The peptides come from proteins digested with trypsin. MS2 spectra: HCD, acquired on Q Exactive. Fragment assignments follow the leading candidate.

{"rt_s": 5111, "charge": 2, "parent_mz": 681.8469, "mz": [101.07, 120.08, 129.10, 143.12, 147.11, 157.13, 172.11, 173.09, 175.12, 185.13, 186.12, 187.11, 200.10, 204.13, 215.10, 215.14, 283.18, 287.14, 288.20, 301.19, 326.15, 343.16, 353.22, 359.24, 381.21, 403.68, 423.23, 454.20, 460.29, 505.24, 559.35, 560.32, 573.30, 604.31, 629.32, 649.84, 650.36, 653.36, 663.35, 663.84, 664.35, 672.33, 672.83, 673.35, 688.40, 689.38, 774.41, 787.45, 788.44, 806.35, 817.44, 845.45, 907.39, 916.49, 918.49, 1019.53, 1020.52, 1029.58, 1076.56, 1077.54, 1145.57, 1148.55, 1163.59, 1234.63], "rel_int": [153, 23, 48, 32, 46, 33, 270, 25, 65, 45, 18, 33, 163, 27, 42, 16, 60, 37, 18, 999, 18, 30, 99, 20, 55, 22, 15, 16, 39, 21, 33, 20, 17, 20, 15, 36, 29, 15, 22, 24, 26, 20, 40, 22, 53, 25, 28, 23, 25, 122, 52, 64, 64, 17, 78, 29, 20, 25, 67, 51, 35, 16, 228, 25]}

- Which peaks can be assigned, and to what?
    101.07 a1
  172.11 a2
  175.12 y1
  200.10 b2
  287.14 b3
  288.20 y2
  326.15 b4-H2O
  359.24 y3
  460.29 y4
  559.35 y5
  688.40 y6
  817.44 y7
  918.49 y8
  1019.53 y9
  1076.56 y10
  1145.57 y11-H2O
  1163.59 y11
  1234.63 y12

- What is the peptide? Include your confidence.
  [+57.0215]-AASGTTEEVTALR 85%

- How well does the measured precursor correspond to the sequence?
  m/z (calc) = 681.8466; error = +0.4 ppm.

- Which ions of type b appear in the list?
  b2 and b3.